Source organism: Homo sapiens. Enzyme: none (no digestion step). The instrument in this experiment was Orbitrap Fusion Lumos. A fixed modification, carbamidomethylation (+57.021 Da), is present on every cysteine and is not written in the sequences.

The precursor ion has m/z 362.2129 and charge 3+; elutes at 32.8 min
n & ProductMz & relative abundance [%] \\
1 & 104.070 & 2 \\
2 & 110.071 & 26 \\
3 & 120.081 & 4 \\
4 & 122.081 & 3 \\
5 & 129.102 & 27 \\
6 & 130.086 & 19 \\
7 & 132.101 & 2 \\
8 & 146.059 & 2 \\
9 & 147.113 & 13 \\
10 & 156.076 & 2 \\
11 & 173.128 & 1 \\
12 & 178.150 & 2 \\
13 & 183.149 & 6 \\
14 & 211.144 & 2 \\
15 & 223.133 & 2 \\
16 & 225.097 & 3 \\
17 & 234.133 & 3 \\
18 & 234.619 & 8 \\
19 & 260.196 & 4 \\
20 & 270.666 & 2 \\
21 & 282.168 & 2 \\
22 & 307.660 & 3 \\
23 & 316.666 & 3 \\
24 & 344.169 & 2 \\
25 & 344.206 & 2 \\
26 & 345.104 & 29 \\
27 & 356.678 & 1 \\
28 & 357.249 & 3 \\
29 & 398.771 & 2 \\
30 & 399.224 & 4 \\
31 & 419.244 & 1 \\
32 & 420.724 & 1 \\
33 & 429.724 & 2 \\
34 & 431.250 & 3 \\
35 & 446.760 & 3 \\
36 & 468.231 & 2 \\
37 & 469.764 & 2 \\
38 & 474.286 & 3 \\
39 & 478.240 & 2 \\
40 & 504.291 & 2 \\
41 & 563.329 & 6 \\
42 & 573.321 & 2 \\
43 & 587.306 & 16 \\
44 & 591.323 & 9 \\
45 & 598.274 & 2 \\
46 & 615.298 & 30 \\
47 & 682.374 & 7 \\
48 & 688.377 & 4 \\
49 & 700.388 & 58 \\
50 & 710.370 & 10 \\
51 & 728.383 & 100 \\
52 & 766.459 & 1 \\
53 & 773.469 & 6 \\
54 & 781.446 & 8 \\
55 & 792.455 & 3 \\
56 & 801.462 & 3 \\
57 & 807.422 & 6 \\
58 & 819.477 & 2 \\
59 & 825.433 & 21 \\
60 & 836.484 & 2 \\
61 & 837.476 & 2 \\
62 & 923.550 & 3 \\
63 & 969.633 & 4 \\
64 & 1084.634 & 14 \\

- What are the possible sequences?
  HSSRFIPLK
Estimated probability: 0.99
Other contenders: none

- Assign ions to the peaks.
  728.383 → b6
700.388 → a6
615.298 → b5
129.102 → y1-H2O
110.071 → immonium H
825.433 → b7
130.086 → y1-NH3
587.306 → a5
147.113 → y1
710.370 → b6-H2O
234.619 → b4(2+)
807.422 → b7-H2O
183.149 → internal-IP-CO
260.196 → y2
120.081 → immonium F
357.249 → y3
474.286 → y8(2+)
225.097 → b2
478.240 → internal-SSRF
598.274 → b5-NH3
468.231 → b4
211.144 → internal-IP
469.764 → b8(2+)
504.291 → internal-SRFI

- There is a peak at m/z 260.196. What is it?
  m/z 260.196, ion y2, the last 2 residues (LK), charge 1+.

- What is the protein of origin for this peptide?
  Small ribosomal subunit protein uS19 (RPS15, P62841), residues 137 to 145.